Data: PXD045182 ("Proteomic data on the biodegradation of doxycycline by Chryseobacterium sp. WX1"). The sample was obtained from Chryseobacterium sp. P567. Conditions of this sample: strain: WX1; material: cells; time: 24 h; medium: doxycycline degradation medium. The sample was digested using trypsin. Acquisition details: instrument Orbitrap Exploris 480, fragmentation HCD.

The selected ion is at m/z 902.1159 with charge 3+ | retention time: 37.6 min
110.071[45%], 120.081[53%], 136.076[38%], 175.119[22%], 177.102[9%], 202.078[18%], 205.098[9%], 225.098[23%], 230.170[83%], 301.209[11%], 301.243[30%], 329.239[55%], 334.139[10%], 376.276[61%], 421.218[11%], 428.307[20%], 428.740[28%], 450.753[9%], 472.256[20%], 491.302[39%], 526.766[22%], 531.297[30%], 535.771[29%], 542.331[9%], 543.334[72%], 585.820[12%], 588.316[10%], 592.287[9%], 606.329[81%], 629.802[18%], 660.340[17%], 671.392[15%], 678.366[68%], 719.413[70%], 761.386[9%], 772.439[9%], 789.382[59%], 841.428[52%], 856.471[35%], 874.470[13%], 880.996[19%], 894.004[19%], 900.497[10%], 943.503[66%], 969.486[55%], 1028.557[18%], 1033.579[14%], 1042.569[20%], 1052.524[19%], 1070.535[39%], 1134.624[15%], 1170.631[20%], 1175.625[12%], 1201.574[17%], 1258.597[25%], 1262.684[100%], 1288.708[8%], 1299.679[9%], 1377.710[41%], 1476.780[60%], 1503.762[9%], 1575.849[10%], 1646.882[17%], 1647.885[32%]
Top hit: (+229.16)-ATEFYQTMGFEGAVSHIDDK(+229.16)
Confidence: 99%
Mods: a TMT 6/10/11-plex tag on the N-terminus and a TMT 6/10/11-plex tag on K20
Elemental formula: C115[13C]8H184N26[15N]2O38S
Error: +0.1 ppm
Intensity explained: 56%
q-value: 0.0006
Neutral mass: 2703.326 Da
Residues whose order the peaks leave open: T2-E3, G12-A13
Marked peaks:
110.071[45%] immonium H, 120.081[53%] immonium F, 136.076[38%] immonium Y, 175.119[22%] ?, 177.102[9%] internal-GF-CO, 202.078[18%] ?, 205.098[9%] internal-GF, 225.098[23%] internal-SH, 230.170[83%] whole tag, 301.209[11%] b1, 301.243[30%] ?, 329.239[55%] ?, 334.139[10%] internal-GFE, 376.276[61%] y1, 421.218[11%] ?, 428.307[20%] ?, 428.740[28%] y5^2, 450.753[9%] ?, 472.256[20%] y6^2, 491.302[39%] y2, 526.766[22%] ?, 531.297[30%] b3, 535.771[29%] ?, 542.331[9%] ?, 543.334[72%] ?, 585.820[12%] y9^2, 588.316[10%] y3-H2O, 592.287[9%] ?, 606.329[81%] y3, 629.802[18%] ?, 660.340[17%] ?, 671.392[15%] ?, 678.366[68%] b4, 719.413[70%] y4, 761.386[9%] ?, 772.439[9%] ?, 789.382[59%] ?, 841.428[52%] b5, 856.471[35%] y5, 874.470[13%] ?, 880.996[19%] ?, 894.004[19%] ?, 900.497[10%] ?, 943.503[66%] y6, 969.486[55%] b6, 1028.557[18%] ?, 1033.579[14%] ?, 1042.569[20%] y7, 1052.524[19%] b7-H2O, 1070.535[39%] b7, 1134.624[15%] ?, 1170.631[20%] y9, 1175.625[12%] ?, 1201.574[17%] b8, 1258.597[25%] b9, 1262.684[100%] ?, 1288.708[8%] ?, 1299.679[9%] y10, 1377.710[41%] ?, 1476.780[60%] ?, 1503.762[9%] y12, 1575.849[10%] ?, 1646.882[17%] ?, 1647.885[32%] ?